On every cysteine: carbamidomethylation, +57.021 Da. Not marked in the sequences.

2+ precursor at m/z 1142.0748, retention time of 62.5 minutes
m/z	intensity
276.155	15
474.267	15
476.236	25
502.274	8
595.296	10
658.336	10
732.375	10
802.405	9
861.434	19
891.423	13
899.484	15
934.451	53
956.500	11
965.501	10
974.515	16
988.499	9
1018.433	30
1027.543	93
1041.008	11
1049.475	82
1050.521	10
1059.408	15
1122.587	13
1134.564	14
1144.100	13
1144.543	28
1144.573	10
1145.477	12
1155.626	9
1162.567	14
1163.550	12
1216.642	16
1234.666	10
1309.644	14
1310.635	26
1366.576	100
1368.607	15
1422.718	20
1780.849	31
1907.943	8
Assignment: TVSTIGSSQLFIDPDFVEAEK
Match confidence: 0.90
Modifications: none; Elemental formula: C102H159N23O36; Calculated mass: 2282.1318 Da; Precursor mass error: +1.4 ppm; Backbone bonds with an ion: 8 of 20; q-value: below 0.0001; Neutral mass: 2282.135 Da; Stretches of unproven order: T1-I5, G6-Q9, P14-V17, E18-A19, E20-K21
Peak assignments:
276.155,y2
476.236,y4
934.451,y8
1049.475,y9
1162.567,y10
1309.644,y11
1422.718,y12
891.423,y16 2+
861.434,b9
974.515,b10
1234.666,b12
1144.543,y10-H2O
956.500,b10-H2O
1216.642,b12-H2O

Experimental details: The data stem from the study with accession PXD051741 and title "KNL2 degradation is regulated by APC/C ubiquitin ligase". The sample under study is from Arabidopsis thaliana. Sample details: extract: IgG bead affinity purification, in-gel tryptic digest. enzyme=trypsin. The instrument in this experiment was maXis.